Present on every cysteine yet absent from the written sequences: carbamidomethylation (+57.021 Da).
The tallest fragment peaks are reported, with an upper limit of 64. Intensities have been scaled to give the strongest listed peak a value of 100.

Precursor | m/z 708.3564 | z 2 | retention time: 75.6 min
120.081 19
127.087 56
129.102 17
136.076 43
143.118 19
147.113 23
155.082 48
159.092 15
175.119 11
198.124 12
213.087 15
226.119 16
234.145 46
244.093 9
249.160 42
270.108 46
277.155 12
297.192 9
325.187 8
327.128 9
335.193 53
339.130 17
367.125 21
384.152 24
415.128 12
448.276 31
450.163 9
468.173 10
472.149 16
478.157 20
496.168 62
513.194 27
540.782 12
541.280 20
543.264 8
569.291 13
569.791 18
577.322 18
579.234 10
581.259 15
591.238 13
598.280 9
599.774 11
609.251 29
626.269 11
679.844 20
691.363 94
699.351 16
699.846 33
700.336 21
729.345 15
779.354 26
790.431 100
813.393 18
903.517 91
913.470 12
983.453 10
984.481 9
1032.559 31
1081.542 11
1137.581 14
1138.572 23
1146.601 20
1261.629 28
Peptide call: GPDNELVNELTSK
Est. probability: 0.99
PTMs: none
Elemental formula: C59H98N16O24
Theoretical neutral mass: 1414.6940 Da
Precursor error: +3.0 ppm
Share of listed intensity explained: 62%
Backbone bonds with an ion: 12 of 12
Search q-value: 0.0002
Protein's organism: Pristionchus pacificus
Stretches of unproven order: none
Fragment annotation: 127.087 (a2), 129.102 (y1-18), 147.113 (y1), 155.082 (b2), 213.087 (int PD), 234.145 (y2), 244.093 (int NE), 270.108 (b3), 327.128 (int PDN), 335.193 (y3), 367.125 (b4-17), 384.152 (b4), 448.276 (y4), 496.168 (b5-17), 513.194 (b5), 577.322 (y5), 609.251 (b6-17), 679.844 (y12^2), 691.363 (y6), 699.351 (precursor-18^2), 699.846 (precursor-17^2), 790.431 (y7), 903.517 (y8), 1032.559 (y9), 1146.601 (y10), 1261.629 (y11)

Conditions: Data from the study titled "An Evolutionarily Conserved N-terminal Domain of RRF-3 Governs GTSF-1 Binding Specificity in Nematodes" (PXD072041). The study's record names Caenorhabditis briggsae and Pristionchus pacificus. Conditions of this sample: material: whole animals (gravid adults); genotype: wild type; treatment: IgG control (rabbit IgG); time: adult; extract: immunoprecipitation. The protease used was trypsin. Setup: Q Exactive Plus, HCD.